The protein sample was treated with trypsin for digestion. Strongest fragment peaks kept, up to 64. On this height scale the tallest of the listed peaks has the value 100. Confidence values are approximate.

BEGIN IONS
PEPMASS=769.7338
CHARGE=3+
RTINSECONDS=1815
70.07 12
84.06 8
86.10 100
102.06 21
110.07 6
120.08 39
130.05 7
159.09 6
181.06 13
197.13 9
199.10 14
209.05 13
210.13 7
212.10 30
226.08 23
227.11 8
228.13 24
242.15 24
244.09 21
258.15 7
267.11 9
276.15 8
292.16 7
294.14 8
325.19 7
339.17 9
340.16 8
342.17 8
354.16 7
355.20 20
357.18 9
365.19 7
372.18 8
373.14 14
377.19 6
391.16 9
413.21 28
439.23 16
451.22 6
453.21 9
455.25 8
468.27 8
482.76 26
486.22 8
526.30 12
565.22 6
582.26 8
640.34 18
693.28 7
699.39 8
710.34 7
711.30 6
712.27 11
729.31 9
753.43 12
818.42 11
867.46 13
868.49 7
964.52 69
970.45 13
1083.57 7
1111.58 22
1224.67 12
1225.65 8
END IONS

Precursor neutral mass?
Subtract 1.00728 from the m/z and multiply the result by 3: 2306.180 Da.

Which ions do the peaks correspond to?
mz,ion
70.07,imm P
86.10,imm L/I
102.06,a1
120.08,imm F
212.10,internal-PN
226.08,b2-H2O
242.15,internal-LQ
244.09,b2
258.15,y2-H2O
267.11,internal-HE
325.19,internal-PNI
339.17,b3-H2O
340.16,b3-NH3
357.18,b3
365.19,internal-NIH
372.18,internal-EEL
373.14,internal-NEE
413.21,y3
439.23,internal-PNIN
453.21,b4-H2O
482.76,y8++
486.22,internal-LNEE
526.30,y4
582.26,b5-H2O
640.34,y5
711.30,b6-H2O
712.27,b6-NH3
729.31,b6
753.43,y6
867.46,y7
964.52,y8
970.45,b8
1111.58,y9
1224.67,y10

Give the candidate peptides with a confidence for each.
* ENLNEELQILFPNINIHEK | near certain